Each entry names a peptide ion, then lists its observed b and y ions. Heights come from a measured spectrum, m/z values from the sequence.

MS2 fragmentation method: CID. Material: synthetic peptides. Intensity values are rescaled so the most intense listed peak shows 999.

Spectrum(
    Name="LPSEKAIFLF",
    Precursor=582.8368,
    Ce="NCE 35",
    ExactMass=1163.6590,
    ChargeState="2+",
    ions={166.086: (40, "y1"), 211.144: (60, "b2"), 279.170: (200, "y2"), 298.176: (20, "b3"), 426.239: (100, "y3"), 427.219: (90, "b4"), 443.755: (230, "b8(2+)"), 477.768: (90, "y8(2+)"), 500.297: (430, "b9(2+)"), 526.295: (999, "y9(2+)"), 539.323: (40, "y4"), 555.314: (90, "b5"), 626.351: (90, "b6"), 738.455: (40, "y6"), 739.435: (300, "b7"), 867.497: (20, "y7"), 886.503: (579, "b8"), 954.529: (260, "y8"), 999.587: (290, "b9"), 1051.582: (60, "y9")}
)

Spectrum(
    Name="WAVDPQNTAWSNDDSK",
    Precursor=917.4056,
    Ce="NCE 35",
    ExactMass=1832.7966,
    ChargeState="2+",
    ions={258.124: (20, "b2"), 349.172: (40, "y3"), 357.192: (70, "b3"), 461.699: (10, "y8(2+)"), 464.199: (40, "y4"), 472.219: (230, "b4"), 578.242: (70, "y5"), 633.273: (10, "y11(2+)"), 665.274: (490, "y6"), 681.800: (400, "y12(2+)"), 697.330: (40, "b6"), 739.313: (130, "y13(2+)"), 788.847: (150, "y14(2+)"), 811.373: (50, "b7"), 824.366: (40, "y15(2+)"), 851.353: (350, "y7"), 922.390: (30, "y8"), 983.458: (150, "b9"), 1023.438: (130, "y9"), 1137.481: (110, "y10"), 1169.537: (160, "b10"), 1256.569: (30, "b11"), 1265.539: (20, "y11"), 1362.592: (999, "y12"), 1370.612: (30, "b12"), 1477.619: (300, "y13"), 1485.639: (50, "b13"), 1576.687: (50, "y14"), 1600.666: (90, "b14"), 1687.698: (20, "b15")}
)

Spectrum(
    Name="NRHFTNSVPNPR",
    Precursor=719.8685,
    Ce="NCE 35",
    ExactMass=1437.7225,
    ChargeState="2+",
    ions={271.151: (194, "b2"), 272.172: (166, "y2"), 386.215: (28, "y3"), 429.204: (83, "b7(2+)"), 483.267: (472, "y4"), 527.265: (55, "b9(2+)"), 555.279: (83, "b4"), 582.336: (83, "y5"), 584.797: (222, "y10(2+)"), 632.813: (111, "b11(2+)"), 656.326: (527, "b5"), 662.847: (111, "y11(2+)"), 669.368: (166, "y6"), 770.369: (55, "b6"), 783.411: (111, "y7"), 884.458: (305, "y8"), 956.470: (638, "b8"), 1031.527: (389, "y9"), 1053.522: (55, "b9"), 1167.565: (389, "b10"), 1168.586: (999, "y10"), 1264.618: (83, "b11")}
)

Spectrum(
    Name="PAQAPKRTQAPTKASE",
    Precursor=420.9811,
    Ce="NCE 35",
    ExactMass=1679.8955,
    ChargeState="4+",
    ions={148.060: (30, "y1"), 169.097: (30, "b2"), 217.616: (20, "y4(2+)"), 235.092: (50, "y2"), 297.156: (50, "b3"), 306.130: (10, "y3"), 316.666: (170, "y6(2+)"), 326.854: (20, "b9(3+)"), 350.533: (80, "b10(3+)"), 368.193: (70, "b4"), 375.224: (20, "b7(2+)"), 382.884: (40, "b11(3+)"), 425.748: (20, "b8(2+)"), 434.225: (20, "y4"), 438.577: (30, "y12(3+)"), 459.265: (30, "b13(3+)"), 462.256: (70, "y13(3+)"), 465.246: (20, "b5"), 482.944: (100, "b14(3+)"), 489.778: (30, "b9(2+)"), 504.942: (90, "y14(3+)"), 511.955: (70, "b15(3+)"), 525.296: (100, "b10(2+)"), 528.622: (999, "y15(3+)"), 535.272: (50, "y5"), 544.788: (30, "y10(2+)"), 608.836: (10, "y11(2+)"), 624.346: (80, "b12(2+)"), 632.325: (230, "y6"), 657.362: (50, "y12(2+)"), 688.394: (30, "b13(2+)"), 692.881: (60, "y13(2+)"), 703.362: (10, "y7")}
)

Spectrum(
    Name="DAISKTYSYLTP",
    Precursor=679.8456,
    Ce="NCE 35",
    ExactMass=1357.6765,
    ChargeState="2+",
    ions={217.118: (60, "y2"), 300.155: (20, "b3"), 387.187: (10, "b4"), 493.266: (20, "y4"), 515.282: (50, "b5"), 571.790: (110, "b10(2+)"), 580.298: (40, "y5"), 586.814: (30, "y10(2+)"), 616.330: (30, "b6"), 622.314: (999, "b11(2+)"), 743.361: (20, "y6"), 779.393: (90, "b7"), 844.409: (30, "y7"), 866.425: (30, "b8"), 972.504: (10, "y8"), 1029.489: (70, "b9"), 1059.536: (50, "y9"), 1142.573: (230, "b10"), 1243.620: (629, "b11")}
)

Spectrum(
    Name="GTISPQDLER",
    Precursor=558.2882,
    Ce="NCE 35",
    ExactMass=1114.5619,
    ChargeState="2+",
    ions={175.119: (30, "y1"), 272.160: (40, "b3"), 304.162: (40, "y2"), 359.193: (260, "b4"), 379.196: (260, "y6(2+)"), 417.246: (40, "y3"), 422.712: (230, "y7(2+)"), 456.245: (10, "b5"), 479.254: (440, "y8(2+)"), 529.777: (20, "y9(2+)"), 532.273: (50, "y4"), 584.304: (20, "b6"), 660.331: (30, "y5"), 699.331: (30, "b7"), 757.384: (999, "y6"), 812.415: (30, "b8"), 844.416: (749, "y7"), 941.457: (50, "b9"), 957.500: (50, "y8")}
)

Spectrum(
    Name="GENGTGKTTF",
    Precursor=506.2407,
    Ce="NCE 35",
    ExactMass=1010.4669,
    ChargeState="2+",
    ions={166.086: (500, "y1"), 187.071: (190, "b2"), 267.134: (230, "y2"), 301.114: (80, "b3"), 322.654: (20, "b7(2+)"), 358.136: (120, "b4"), 368.182: (110, "y3"), 373.177: (20, "b8(2+)"), 413.209: (290, "y8(2+)"), 423.701: (310, "b9(2+)"), 459.183: (170, "b5"), 477.730: (10, "y9(2+)"), 496.277: (70, "y4"), 516.205: (10, "b6"), 553.298: (629, "y5"), 644.300: (200, "b7"), 654.346: (270, "y6"), 711.367: (330, "y7"), 745.348: (270, "b8"), 825.410: (390, "y8"), 846.395: (999, "b9")}
)

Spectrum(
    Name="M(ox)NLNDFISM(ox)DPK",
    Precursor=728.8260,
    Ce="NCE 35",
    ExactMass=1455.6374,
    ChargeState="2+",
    ions={244.166: (230, "y2"), 262.086: (100, "b2"), 359.193: (70, "y3"), 375.170: (250, "b3"), 489.213: (90, "b4"), 506.228: (90, "y4"), 593.260: (999, "y5"), 598.287: (30, "y10(2+)"), 604.240: (200, "b5"), 706.344: (400, "y6"), 751.308: (80, "b6"), 853.412: (340, "y7"), 864.392: (240, "b7"), 951.424: (40, "b8"), 968.439: (340, "y8"), 1082.482: (719, "y9"), 1098.459: (50, "b9"), 1195.566: (220, "y10"), 1213.486: (490, "b10"), 1309.609: (20, "y11")}
)

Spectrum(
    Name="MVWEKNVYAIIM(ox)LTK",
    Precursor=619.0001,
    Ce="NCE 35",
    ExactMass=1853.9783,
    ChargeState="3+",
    ions={231.116: (80, "b2"), 248.160: (70, "y2"), 311.186: (30, "y5(2+)"), 361.245: (60, "y3"), 367.728: (50, "y6(2+)"), 403.246: (90, "y7(2+)"), 417.195: (20, "b3"), 444.226: (120, "b7(2+)"), 484.778: (170, "y8(2+)"), 508.280: (130, "y4"), 525.758: (250, "b8(2+)"), 534.312: (30, "y9(2+)"), 546.238: (60, "b4"), 561.276: (380, "b9(2+)"), 591.334: (30, "y10(2+)"), 655.381: (40, "y11(2+)"), 674.333: (100, "b5"), 719.902: (70, "y12(2+)"), 734.448: (330, "y6"), 747.878: (140, "b12(2+)"), 788.376: (40, "b6"), 804.420: (320, "b13(2+)"), 805.485: (559, "y7"), 812.942: (999, "y13(2+)"), 854.944: (420, "b14(2+)"), 862.476: (80, "y14(2+)"), 887.444: (170, "b7"), 968.549: (110, "y8"), 1050.508: (50, "b8"), 1121.545: (120, "b9"), 1234.629: (30, "b10")}
)

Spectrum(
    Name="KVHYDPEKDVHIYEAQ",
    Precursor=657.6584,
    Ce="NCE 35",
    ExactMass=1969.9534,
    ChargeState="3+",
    ions={218.114: (20, "y2"), 264.650: (20, "b4(2+)"), 322.164: (20, "b5(2+)"), 347.156: (20, "y3"), 365.230: (50, "b3"), 435.211: (40, "b7(2+)"), 499.259: (40, "b8(2+)"), 510.219: (50, "y4"), 528.293: (60, "b4"), 556.772: (90, "b9(2+)"), 606.306: (60, "b10(2+)"), 616.301: (10, "y10(2+)"), 623.304: (30, "y5"), 643.320: (959, "b5"), 664.828: (30, "y11(2+)"), 674.836: (90, "b11(2+)"), 722.341: (30, "y12(2+)"), 731.378: (330, "b12(2+)"), 740.373: (20, "b6"), 760.362: (30, "y6"), 803.873: (30, "y13(2+)"), 812.910: (260, "b13(2+)"), 859.431: (30, "y7"), 869.415: (60, "b7"), 872.402: (60, "y14(2+)"), 877.431: (420, "b14(2+)"), 912.949: (999, "b15(2+)"), 921.936: (160, "y15(2+)")}
)

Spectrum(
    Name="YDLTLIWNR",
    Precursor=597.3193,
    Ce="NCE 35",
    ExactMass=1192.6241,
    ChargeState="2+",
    ions={279.098: (90, "b2"), 289.162: (70, "y2"), 392.182: (70, "b3"), 458.274: (60, "y7(2+)"), 475.241: (689, "y3"), 493.229: (110, "b4"), 588.325: (999, "y4"), 606.313: (110, "b5"), 701.409: (450, "y5"), 719.397: (230, "b6"), 802.457: (260, "y6"), 905.477: (50, "b7"), 915.541: (170, "y7"), 1019.520: (20, "b8"), 1030.568: (20, "y8")}
)

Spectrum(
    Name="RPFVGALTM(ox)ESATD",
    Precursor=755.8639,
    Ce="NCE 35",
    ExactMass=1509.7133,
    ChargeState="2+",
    ions={235.092: (50, "y2"), 254.161: (30, "b2"), 306.130: (20, "y3"), 371.224: (10, "b7(2+)"), 393.162: (20, "y4"), 401.230: (30, "b3"), 495.266: (20, "b9(2+)"), 500.298: (80, "b4"), 522.204: (30, "y5"), 557.319: (30, "b5"), 559.787: (60, "b10(2+)"), 603.303: (130, "b11(2+)"), 628.357: (100, "b6"), 638.821: (430, "b12(2+)"), 669.240: (60, "y6"), 689.345: (999, "b13(2+)"), 741.441: (170, "b7"), 770.287: (60, "y7"), 842.488: (100, "b8"), 883.371: (50, "y8"), 954.408: (10, "y9"), 989.524: (110, "b9"), 1011.430: (60, "y10"), 1110.498: (30, "y11"), 1118.566: (140, "b10"), 1205.598: (120, "b11"), 1257.567: (40, "y12"), 1276.635: (260, "b12")}
)

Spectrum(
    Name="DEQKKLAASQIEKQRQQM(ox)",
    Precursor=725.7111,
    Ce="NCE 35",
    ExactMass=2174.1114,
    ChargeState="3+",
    ions={245.077: (48, "b2"), 373.135: (63, "b3"), 417.716: (79, "y6(2+)"), 482.237: (48, "y7(2+)"), 501.230: (32, "b4"), 538.779: (32, "y8(2+)"), 550.291: (32, "b10(2+)"), 578.271: (127, "y4"), 602.809: (16, "y9(2+)"), 606.833: (32, "b11(2+)"), 629.325: (79, "b5"), 646.325: (95, "y10(2+)"), 671.354: (159, "b12(2+)"), 681.843: (777, "y11(2+)"), 706.330: (238, "y5"), 717.362: (16, "y12(2+)"), 735.402: (63, "b13(2+)"), 742.409: (222, "b6"), 773.904: (634, "y13(2+)"), 799.431: (95, "b14(2+)"), 813.446: (63, "b7"), 834.425: (174, "y6"), 837.951: (999, "y14(2+)"), 877.481: (111, "b15(2+)"), 884.484: (79, "b8"), 901.999: (396, "y15(2+)"), 941.511: (159, "b16(2+)"), 963.468: (190, "y7"), 966.028: (95, "y16(2+)"), 971.516: (32, "b9"), 1005.540: (143, "b17(2+)"), 1076.552: (63, "y8"), 1099.574: (32, "b10"), 1212.658: (32, "b11"), 1341.701: (32, "b12")}
)

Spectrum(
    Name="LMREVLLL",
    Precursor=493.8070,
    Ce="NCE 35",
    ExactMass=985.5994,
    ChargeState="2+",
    ions={245.132: (270, "b2"), 358.270: (90, "y3"), 371.745: (180, "y6(2+)"), 401.233: (80, "b3"), 428.260: (999, "b7(2+)"), 437.265: (80, "y7(2+)"), 457.338: (20, "y4"), 530.276: (20, "b4"), 629.344: (160, "b5"), 742.482: (789, "y6"), 855.512: (569, "b7"), 873.523: (10, "y7")}
)